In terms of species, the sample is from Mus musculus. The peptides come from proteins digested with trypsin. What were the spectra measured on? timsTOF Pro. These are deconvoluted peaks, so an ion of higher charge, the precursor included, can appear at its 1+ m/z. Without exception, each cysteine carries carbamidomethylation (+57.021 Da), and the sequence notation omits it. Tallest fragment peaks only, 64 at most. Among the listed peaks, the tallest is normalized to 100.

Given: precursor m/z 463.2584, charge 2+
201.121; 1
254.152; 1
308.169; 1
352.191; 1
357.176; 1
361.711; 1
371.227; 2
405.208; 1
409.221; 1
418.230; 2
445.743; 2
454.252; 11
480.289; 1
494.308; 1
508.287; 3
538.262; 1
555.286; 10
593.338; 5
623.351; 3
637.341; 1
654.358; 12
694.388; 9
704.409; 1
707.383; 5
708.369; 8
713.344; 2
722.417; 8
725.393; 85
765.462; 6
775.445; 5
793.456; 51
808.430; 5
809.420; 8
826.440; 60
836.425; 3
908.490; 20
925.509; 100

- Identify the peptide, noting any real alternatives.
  {"VTAVHK[+86.0368]AN": "90%"}

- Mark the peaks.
  precursor = 925.509 | y6 = 725.393 | y7 = 826.440 | b7 = 793.456 | y5 = 654.358 | precursor-H2O(2+) = 454.252 | y4 = 555.286 | y6-NH3 = 708.369 | b6 = 722.417 | y7-NH3 = 809.420 | a7 = 765.462 | b7-H2O = 775.445 | y7-H2O = 808.430 | b5 = 508.287 | y3 = 418.230 | b4 = 371.227 | y4-NH3 = 538.262 | internal AVH = 308.169 | b3-H2O = 254.152 | b6(2+) = 361.711 | b2 = 201.121 | internal TAVH = 409.221 | y7-NH3(2+) = 405.208 | a5 = 480.289 | b6-H2O = 704.409

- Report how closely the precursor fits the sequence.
  Since the calculated m/z is 463.2587, the error works out to -0.7 ppm.